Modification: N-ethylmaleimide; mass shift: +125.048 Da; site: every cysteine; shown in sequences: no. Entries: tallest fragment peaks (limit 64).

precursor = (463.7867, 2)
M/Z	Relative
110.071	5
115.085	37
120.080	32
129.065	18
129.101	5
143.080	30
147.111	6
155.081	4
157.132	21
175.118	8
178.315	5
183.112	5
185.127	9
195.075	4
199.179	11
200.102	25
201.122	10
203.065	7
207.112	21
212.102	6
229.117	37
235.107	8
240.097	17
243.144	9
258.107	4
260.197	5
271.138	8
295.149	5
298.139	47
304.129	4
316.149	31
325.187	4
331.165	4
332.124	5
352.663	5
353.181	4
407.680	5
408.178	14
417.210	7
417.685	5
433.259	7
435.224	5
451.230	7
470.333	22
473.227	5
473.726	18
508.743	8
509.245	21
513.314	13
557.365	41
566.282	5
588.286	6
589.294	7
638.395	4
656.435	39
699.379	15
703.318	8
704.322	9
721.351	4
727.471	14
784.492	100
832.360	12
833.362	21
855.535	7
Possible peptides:
1. AAGAVSPLLK: confident
Theoretical neutral mass: 925.5597 Da; Mass error: -0.9 ppm; Residues the ladder does not order: P7-L8
Marked peaks: 147.111 -> y1 | 260.197 -> y2 | 470.333 -> y4 | 557.365 -> y5 | 656.435 -> y6 | 727.471 -> y7 | 784.492 -> y8 | 855.535 -> y9 | 143.080 -> b2 | 200.102 -> b3 | 271.138 -> b4 | 129.101 -> y1-H2O | 115.085 -> a2 | 243.144 -> a4
Likely co-fragmented peptide: EQIAIEDHFER, charge 3, m/z 462.89; its peaks: 175.118 -> y1 | 258.107 -> b2 | 451.230 -> y3 | 588.286 -> y4 | 703.318 -> y5 | 832.360 -> y6

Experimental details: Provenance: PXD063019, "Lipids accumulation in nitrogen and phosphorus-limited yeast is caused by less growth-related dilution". The study's record names Yarrowia lipolytica and Rhodotorula toruloides. Recorded for this sample: strain: IFO0880; material: cells; method: label-free data-dependent acquisition, Orbitrap Fusion Lumos. The protease here was trypsin. The technique used to fragment the peptides was HCD.